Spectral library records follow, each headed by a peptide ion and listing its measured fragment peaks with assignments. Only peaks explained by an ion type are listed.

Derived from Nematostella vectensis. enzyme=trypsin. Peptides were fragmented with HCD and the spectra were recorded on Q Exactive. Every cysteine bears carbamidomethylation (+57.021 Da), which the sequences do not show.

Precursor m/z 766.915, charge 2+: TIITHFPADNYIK
110.072 / 68 [H immonium],
120.081 / 45 [F immonium],
129.103 / 63 [y1-H2O],
130.087 / 26 [y1-NH3],
136.076 / 76 [Y immonium],
147.113 / 39 [y1],
187.145 / 76 [a2],
199.182 / 8 [II-CO internal],
215.139 / 85 [b2],
227.176 / 24 [II internal],
239.113 / 18 [TH internal],
260.198 / 18 [y2],
285.134 / 9 [HF internal],
328.222 / 9 [b3],
548.322 / 8 [b5-H2O],
552.779 / 9 [y9++],
561.229 / 8 [PADNY internal],
566.329 / 20 [b5],
603.305 / 9 [y10++],
713.400 / 29 [b6],
820.423 / 100 [y7],
967.486 / 45 [y8],
1104.552 / 30 [y9],
1110.539 / 18 [b10],
1205.578 / 22 [y10],
1273.607 / 15 [b11],
1318.664 / 9 [y11]
Conf.: high

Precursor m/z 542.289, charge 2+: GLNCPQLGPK
84.082 / 8 [K-NH3 immonium],
86.097 / 63 [L/I immonium],
87.056 / 22 [N immonium],
129.103 / 15 [y1-H2O],
130.087 / 4 [y1-NH3],
133.043 / 2 [C(cam) immonium],
143.118 / 100 [a2],
147.113 / 3 [y1],
171.113 / 23 [b2],
226.118 / 6 [PQ internal],
226.156 / 2 [y2-H2O],
228.133 / 2 [LN internal],
244.167 / 9 [y2],
247.087 / 7 [NC-CO internal],
275.081 / 20 [NC internal],
285.156 / 14 [b3],
301.188 / 21 [y3],
396.225 / 4 [PQLG internal],
414.270 / 13 [y4],
445.188 / 4 [b4],
499.233 / 2 [CPQL internal],
639.384 / 87 [y6],
799.415 / 20 [y7],
896.424 / 9 [y8-NH3],
913.458 / 26 [y8]
Conf.: high

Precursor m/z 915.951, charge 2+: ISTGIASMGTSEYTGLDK
129.103 / 14 [y1-H2O],
136.076 / 12 [Y immonium],
147.113 / 19 [y1],
171.113 / 12 [GI internal],
201.123 / 22 [b2],
242.151 / 14 [GIA internal],
262.143 / 16 [y2],
272.161 / 24 [TGI internal],
284.161 / 17 [b3-H2O],
331.198 / 37 [a4],
341.184 / 46 [b4-H2O],
359.193 / 67 [b4],
432.247 / 26 [y4],
444.282 / 33 [a5],
472.278 / 12 [b5],
533.294 / 32 [y5],
696.359 / 25 [y6],
825.401 / 11 [y7],
912.429 / 24 [y8],
1013.484 / 24 [y9],
1070.503 / 93 [y10],
1201.544 / 51 [y11],
1288.576 / 98 [y12],
1341.611 / 17 [y13-H2O],
1359.616 / 100 [y13],
1529.709 / 16 [y15]
Conf.: high

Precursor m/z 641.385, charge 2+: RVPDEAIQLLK
101.072 / 36 [Q immonium],
102.056 / 19 [E immonium],
129.103 / 100 [y1-H2O],
130.087 / 46 [y1-NH3],
147.113 / 83 [y1],
242.187 / 10 [y2-H2O],
260.198 / 52 [y2],
373.281 / 19 [y3],
391.214 / 40 [b7++],
455.244 / 24 [b8++],
468.258 / 20 [b4],
511.787 / 21 [b9++],
668.340 / 56 [b6],
781.417 / 51 [b7],
909.472 / 92 [b8],
1135.647 / 32 [b10]
Conf.: high